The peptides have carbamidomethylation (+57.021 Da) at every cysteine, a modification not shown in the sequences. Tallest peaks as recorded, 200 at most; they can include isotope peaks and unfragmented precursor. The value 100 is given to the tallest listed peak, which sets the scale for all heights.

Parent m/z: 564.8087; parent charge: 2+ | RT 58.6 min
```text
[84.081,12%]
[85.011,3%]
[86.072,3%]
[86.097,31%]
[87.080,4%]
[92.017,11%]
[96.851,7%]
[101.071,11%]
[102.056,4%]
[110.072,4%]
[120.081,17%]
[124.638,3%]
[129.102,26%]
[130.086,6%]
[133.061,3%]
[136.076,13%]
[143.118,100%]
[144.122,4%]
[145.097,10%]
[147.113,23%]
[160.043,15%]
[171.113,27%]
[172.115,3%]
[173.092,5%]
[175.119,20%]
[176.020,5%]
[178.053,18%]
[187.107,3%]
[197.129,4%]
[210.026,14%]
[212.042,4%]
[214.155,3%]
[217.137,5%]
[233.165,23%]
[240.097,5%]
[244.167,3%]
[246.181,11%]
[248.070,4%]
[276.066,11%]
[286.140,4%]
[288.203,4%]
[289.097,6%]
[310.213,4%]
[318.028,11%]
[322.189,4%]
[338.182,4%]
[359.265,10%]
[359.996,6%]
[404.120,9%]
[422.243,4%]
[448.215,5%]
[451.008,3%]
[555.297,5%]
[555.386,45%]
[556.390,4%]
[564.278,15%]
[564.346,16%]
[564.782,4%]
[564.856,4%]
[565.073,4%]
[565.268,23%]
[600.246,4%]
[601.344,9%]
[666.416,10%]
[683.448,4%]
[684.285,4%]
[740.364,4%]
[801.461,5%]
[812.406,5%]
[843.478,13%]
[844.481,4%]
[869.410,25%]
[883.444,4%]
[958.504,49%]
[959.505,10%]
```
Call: AVDCQPVLVK [high, 99%]
Modified residues: only the fixed ones
Formula: C49H85N13O15S
Monoisotopic mass: 1127.6009 Da
Mass error: +1.7 ppm
Intensity explained: 54%
Cleavages seen: 7 of 9
Measured neutral mass: 1127.603 Da
Order not fixed by the main ion series: A1-V2, P6-V7
Peak annotations:
ion	m/z
imm. K-NH3	84.081
imm. L/I	86.097
imm. Q	101.071
y1-H2O	129.102
y1-NH3	130.086
a2	143.118
a2 iso1	144.122
y1	147.113
b2	171.113
b2 iso1	172.115
internal PV	197.129
y2	246.181
internal DC-CO	248.070
internal DC	276.066
b3	286.140
internal CQ	289.097
internal PVL	310.213
y3	359.265
y7 2+	422.243
y5	555.386
y5 iso1	556.390
y6-NH3	666.416
y6	683.448
y7	843.478
y7 iso1	844.481
b8	883.444
y8	958.504
y8 iso1	959.505

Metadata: Sample from Pseudomonas aeruginosa PAO1. The sample: strain: PAO1; material: cell lysate; medium: iron-starvation medium. Digested with trypsin. Measured on Q Exactive.